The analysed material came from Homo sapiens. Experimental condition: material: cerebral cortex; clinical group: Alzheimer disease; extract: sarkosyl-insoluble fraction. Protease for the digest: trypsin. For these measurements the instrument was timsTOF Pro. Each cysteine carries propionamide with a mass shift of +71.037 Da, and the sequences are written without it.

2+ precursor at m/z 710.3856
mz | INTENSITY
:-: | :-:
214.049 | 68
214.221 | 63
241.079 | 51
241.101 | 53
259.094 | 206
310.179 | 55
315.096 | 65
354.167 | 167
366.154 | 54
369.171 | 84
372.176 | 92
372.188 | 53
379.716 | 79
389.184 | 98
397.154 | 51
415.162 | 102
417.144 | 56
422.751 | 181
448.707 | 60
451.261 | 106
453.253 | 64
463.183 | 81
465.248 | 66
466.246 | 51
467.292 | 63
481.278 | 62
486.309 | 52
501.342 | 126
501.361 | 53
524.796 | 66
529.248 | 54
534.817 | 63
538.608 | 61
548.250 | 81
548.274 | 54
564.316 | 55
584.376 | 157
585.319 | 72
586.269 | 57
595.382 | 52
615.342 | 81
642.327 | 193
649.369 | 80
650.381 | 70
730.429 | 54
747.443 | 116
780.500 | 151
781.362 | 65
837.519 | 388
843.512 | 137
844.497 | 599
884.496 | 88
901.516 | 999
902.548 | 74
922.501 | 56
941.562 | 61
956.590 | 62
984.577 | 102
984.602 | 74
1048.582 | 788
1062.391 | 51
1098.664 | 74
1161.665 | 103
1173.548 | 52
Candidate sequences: {"EEIFGPVM(ox)QILK": "99%"}
Molecular formula: C65H106N14O19S; Monoisotopic mass: 1418.7479 Da; Error: +6.1 ppm; Share of listed intensity explained: 59%; Cleavages seen: 6 of 11; Organism: Homo sapiens; Stretches of unproven order: V7-M8, Q9-K12
Fragment assignments: {"901.52": "y8", "1048.58": "y9", "844.50": "y7", "837.52": "y8-CH4SO", "259.09": "b2", "422.75": "y7^2", "354.17": "b3-H2O", "584.38": "y5-CH4SO", "780.50": "y7-CH4SO", "501.34": "y4", "747.44": "y6", "451.26": "y8^2", "1161.67": "y10", "389.18": "M(ox)QI internal", "372.18": "b3", "884.50": "y8-NH3", "524.80": "y9^2", "241.08": "b2-H2O"}